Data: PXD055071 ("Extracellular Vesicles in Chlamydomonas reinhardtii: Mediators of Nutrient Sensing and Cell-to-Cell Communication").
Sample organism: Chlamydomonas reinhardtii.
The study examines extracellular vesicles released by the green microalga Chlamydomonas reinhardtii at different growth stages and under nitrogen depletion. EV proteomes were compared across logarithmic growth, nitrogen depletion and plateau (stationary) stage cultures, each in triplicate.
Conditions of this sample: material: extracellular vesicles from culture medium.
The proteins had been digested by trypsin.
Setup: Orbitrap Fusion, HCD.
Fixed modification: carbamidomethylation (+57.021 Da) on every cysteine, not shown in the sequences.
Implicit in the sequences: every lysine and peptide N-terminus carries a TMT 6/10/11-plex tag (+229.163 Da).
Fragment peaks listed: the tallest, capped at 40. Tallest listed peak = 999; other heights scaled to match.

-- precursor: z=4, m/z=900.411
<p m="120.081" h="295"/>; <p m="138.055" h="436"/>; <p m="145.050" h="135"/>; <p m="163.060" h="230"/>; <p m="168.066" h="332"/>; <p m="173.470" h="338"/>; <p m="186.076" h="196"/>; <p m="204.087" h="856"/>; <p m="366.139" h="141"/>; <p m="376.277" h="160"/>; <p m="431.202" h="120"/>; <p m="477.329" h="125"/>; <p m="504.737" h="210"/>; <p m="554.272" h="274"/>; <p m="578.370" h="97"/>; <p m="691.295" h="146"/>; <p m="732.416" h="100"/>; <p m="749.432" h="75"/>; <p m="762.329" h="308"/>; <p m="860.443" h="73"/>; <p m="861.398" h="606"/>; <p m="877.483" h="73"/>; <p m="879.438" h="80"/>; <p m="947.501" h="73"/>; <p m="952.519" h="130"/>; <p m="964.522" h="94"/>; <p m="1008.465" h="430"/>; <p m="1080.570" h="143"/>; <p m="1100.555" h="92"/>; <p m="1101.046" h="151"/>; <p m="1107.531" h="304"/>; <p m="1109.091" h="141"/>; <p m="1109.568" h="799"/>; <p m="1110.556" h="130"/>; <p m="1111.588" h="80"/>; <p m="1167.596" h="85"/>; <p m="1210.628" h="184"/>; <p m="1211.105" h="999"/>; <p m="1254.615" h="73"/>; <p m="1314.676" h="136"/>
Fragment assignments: [(376.277, "y1"), (477.329, "y2"), (578.370, "y3"), (749.432, "y5"), (877.483, "y7"), (964.522, "y8"), (1111.588, "y9"), (691.295, "b4"), (762.329, "b5"), (861.398, "b6"), (1008.465, "b7"), (1107.531, "b8"), (1254.615, "b9"), (732.416, "y5-NH3"), (947.501, "y8-NH3"), (138.055, "ox HexNAc fragment"), (168.066, "ox HexNAc-2H2O"), (186.076, "ox HexNAc-H2O"), (204.087, "ox HexNAc"), (366.139, "ox HexHexNAc"), (1109.568, "Y0^2"), (1211.105, "Y1^2"), (120.081, "F immonium")]
Ranked matches:
1. ADCDAVFVFSGAGN[+1378.4757]TTK picked at isotope +2 [0.90]
Modified residues: an N-glycan of composition HexNAc2Hex6 on N14
Theoretical neutral mass: 3595.5899 Da
Intensity explained: 72%
Cleavages seen: 11 of 16
Observed mass: 3597.615 Da (M+2 peak)
Stretches of unproven order: A1-D4, G11-A12, G13-N14